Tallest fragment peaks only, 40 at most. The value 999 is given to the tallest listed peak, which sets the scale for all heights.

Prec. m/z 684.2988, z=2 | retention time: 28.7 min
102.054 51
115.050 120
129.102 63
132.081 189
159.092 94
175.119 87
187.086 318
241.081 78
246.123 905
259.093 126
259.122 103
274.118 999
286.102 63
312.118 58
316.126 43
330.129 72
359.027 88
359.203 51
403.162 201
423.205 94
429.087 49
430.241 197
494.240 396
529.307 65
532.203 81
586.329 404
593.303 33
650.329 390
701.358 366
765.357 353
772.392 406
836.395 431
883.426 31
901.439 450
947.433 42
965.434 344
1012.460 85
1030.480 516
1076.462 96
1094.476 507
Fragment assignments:
y1 +R: 175.119
y3 +TM[Oxidation]: 423.205
y4 +A: 494.240
y5 +V: 593.303
y6 +G: 650.329
y7 +D: 765.357
y8 +A: 836.395
y9 +E: 965.434
y10 +E: 1094.476
b2 +SW: 274.118
b3 +E: 403.162
b4 +E: 532.203
y3-CH4SO: 359.203
y4-CH4SO: 430.241
y5-CH4SO: 529.307
y6-CH4SO: 586.329
y7-CH4SO: 701.358
y8-CH4SO: 772.392
y9-CH4SO: 901.439
y9-H2O: 947.433
y10-CH4SO: 1030.480
y10-H2O: 1076.462
a2: 246.123
int. EE-H2O: 241.081
int. EE: 259.093
int. EEA-H2O: 312.118
int. EEA: 330.129
Imm-E: 102.054
Imm-W: 159.092
Peptide matches:
- SWEEADGVATM[Oxidation]R (near certain)
Mods: oxidation on M11; Chemical formula: C56H86N16O22S; Theoretical neutral mass: 1366.5823 Da; Explained intensity: 87%; Bonds covered: 9 of 11; Organism: Sordaria macrospora

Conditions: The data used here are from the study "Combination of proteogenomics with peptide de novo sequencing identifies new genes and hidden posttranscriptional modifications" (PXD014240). Sample organism: Sordaria macrospora. Sample details: strain: R19027 (wild type); genotype: wild type; genome: PRJNA391581; material: mycelium; time: 7 days; medium: BMM liquid medium; method: trypsin digestion, pH 8. Proteins were proteolysed with trypsin.